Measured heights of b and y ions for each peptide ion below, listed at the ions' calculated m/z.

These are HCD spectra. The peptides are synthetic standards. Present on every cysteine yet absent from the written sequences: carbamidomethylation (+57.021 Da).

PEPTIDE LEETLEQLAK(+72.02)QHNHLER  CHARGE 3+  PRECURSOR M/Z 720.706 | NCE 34
MZ:175.119 rel_int:40 label:y1+
MZ:243.134 rel_int:100 label:b2+
MZ:304.162 rel_int:10 label:y2+
MZ:372.177 rel_int:13 label:b3+
MZ:403.207 rel_int:8 label:y6++
MZ:417.246 rel_int:16 label:y3+
MZ:473.224 rel_int:13 label:b4+
MZ:554.305 rel_int:19 label:y4+
MZ:567.294 rel_int:13 label:y8++
MZ:602.813 rel_int:41 label:y9++
MZ:659.355 rel_int:32 label:y10++
MZ:668.347 rel_int:36 label:y5+
MZ:723.384 rel_int:13 label:y11++
MZ:787.905 rel_int:48 label:y12++
MZ:805.406 rel_int:54 label:y6+
MZ:844.447 rel_int:21 label:y13++
MZ:894.971 rel_int:32 label:y14++
MZ:933.465 rel_int:55 label:y7+
MZ:959.492 rel_int:44 label:y15++
MZ:1024.014 rel_int:22 label:y16++
MZ:1133.581 rel_int:39 label:y8+
MZ:1204.618 rel_int:58 label:y9+
MZ:1317.702 rel_int:26 label:y10+

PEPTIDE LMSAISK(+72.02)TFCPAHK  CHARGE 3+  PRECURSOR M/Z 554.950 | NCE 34
MZ:147.113 rel_int:28 label:y1+
MZ:245.132 rel_int:28 label:b2+
MZ:284.172 rel_int:38 label:y2+
MZ:332.164 rel_int:5 label:b3+
MZ:355.209 rel_int:5 label:y3+
MZ:402.220 rel_int:5 label:b7++
MZ:403.201 rel_int:7 label:b4+
MZ:452.262 rel_int:100 label:y4+
MZ:516.285 rel_int:4 label:b5+
MZ:574.282 rel_int:15 label:y9++

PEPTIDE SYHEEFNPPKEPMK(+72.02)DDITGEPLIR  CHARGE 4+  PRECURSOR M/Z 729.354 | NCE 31
MZ:175.119 rel_int:8 label:y1+
MZ:249.674 rel_int:1 label:y4++
MZ:251.103 rel_int:1 label:b2+
MZ:288.203 rel_int:1 label:y2+
MZ:388.162 rel_int:2 label:b3+
MZ:393.229 rel_int:1 label:y7++
MZ:401.287 rel_int:2 label:y3+
MZ:449.771 rel_int:1 label:y8++
MZ:454.183 rel_int:1 label:b7++
MZ:485.889 rel_int:1 label:b12+++
MZ:487.254 rel_int:1 label:y12+++
MZ:498.340 rel_int:24 label:y4+
MZ:502.709 rel_int:1 label:b8++
MZ:517.204 rel_int:3 label:b4+
MZ:596.275 rel_int:1 label:b14+++
MZ:615.283 rel_int:1 label:b10++
MZ:627.382 rel_int:1 label:y5+
MZ:634.617 rel_int:1 label:b15+++
MZ:646.247 rel_int:4 label:b5+
MZ:664.856 rel_int:1 label:y11++
MZ:670.019 rel_int:1 label:y17+++
MZ:672.960 rel_int:1 label:b16+++
MZ:679.804 rel_int:3 label:b11++
MZ:684.404 rel_int:23 label:y6+
MZ:710.654 rel_int:1 label:b17+++
MZ:728.331 rel_int:1 label:b12++
MZ:730.377 rel_int:100 label:y12++
MZ:744.337 rel_int:2 label:b18+++
MZ:763.344 rel_int:1 label:b19+++
MZ:778.903 rel_int:1 label:y13++
MZ:785.452 rel_int:32 label:y7+
MZ:793.315 rel_int:4 label:b6+
MZ:793.851 rel_int:2 label:b13++
MZ:843.424 rel_int:1 label:y14++
MZ:893.909 rel_int:2 label:b14++
MZ:898.536 rel_int:2 label:y8+
MZ:907.358 rel_int:13 label:b7+
MZ:951.422 rel_int:2 label:b15++
MZ:955.998 rel_int:1 label:y16++
MZ:1004.411 rel_int:1 label:b8+
MZ:1008.936 rel_int:10 label:b16++
MZ:1013.563 rel_int:2 label:y9+
MZ:1065.478 rel_int:1 label:b17++
MZ:1101.464 rel_int:1 label:b9+
MZ:1128.589 rel_int:2 label:y10+
MZ:1199.602 rel_int:1 label:y20++
MZ:1229.559 rel_int:1 label:b10+
MZ:1358.601 rel_int:1 label:b11+
MZ:1556.799 rel_int:1 label:y13+

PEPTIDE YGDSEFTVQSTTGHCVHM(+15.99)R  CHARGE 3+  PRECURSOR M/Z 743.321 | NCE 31
MZ:175.119 rel_int:62 label:y1+
MZ:221.092 rel_int:100 label:b2+
MZ:230.110 rel_int:6 label:y3++
MZ:322.154 rel_int:15 label:y2+
MZ:336.119 rel_int:80 label:b3+
MZ:359.660 rel_int:5 label:y5++
MZ:423.151 rel_int:2 label:b4+
MZ:456.700 rel_int:17 label:y7++
MZ:459.213 rel_int:33 label:y3+
MZ:552.194 rel_int:13 label:b5+
MZ:665.293 rel_int:16 label:y11++
MZ:714.827 rel_int:6 label:y12++
MZ:718.312 rel_int:2 label:y5+
MZ:838.885 rel_int:14 label:y14++
MZ:912.393 rel_int:10 label:y7+
MZ:953.905 rel_int:2 label:b17++
MZ:1032.947 rel_int:15 label:y18++
MZ:1114.469 rel_int:3 label:b10+